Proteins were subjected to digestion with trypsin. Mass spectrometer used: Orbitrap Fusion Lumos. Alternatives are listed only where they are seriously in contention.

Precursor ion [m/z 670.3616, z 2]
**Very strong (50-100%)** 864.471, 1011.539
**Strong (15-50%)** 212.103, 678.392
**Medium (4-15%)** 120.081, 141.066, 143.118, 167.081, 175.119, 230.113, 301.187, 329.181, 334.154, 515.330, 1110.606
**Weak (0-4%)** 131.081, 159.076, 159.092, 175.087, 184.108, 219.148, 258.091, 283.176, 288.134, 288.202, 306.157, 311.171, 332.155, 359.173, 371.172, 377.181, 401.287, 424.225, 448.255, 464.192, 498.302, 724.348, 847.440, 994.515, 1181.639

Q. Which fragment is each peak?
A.
175.119: y1 +R
288.202: y2 +L
401.287: y3 +L
515.330: y4 +N
678.392: y5 +Y
864.471: y6 +W
1011.539: y7 +F
1110.606: y8 +V
1181.639: y9 +A
159.076: b2 +GT
230.113: b3 +A
329.181: b4 +V
498.302: y4-NH3
847.440: y6-NH3
424.225: y6-NH3++
994.515: y7-NH3
141.066: b2-H2O
212.103: b3-H2O
311.171: b4-H2O
131.081: a2
301.187: a4
306.157: internal-FW-CO
334.154: internal-FW
464.192: internal-WYN
120.081: immonium F
159.092: immonium W

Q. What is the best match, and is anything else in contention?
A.
1. GTAVFWYNLLR: almost certain, 99%

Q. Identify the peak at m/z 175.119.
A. m/z 175.119 is due to y1, that is, the last residue (R), charge 1+.

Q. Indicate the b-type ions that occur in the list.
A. b2, b3 and b4.

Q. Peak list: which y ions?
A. y1, y2, y3, y4, y5, y6, y7, y8 and y9.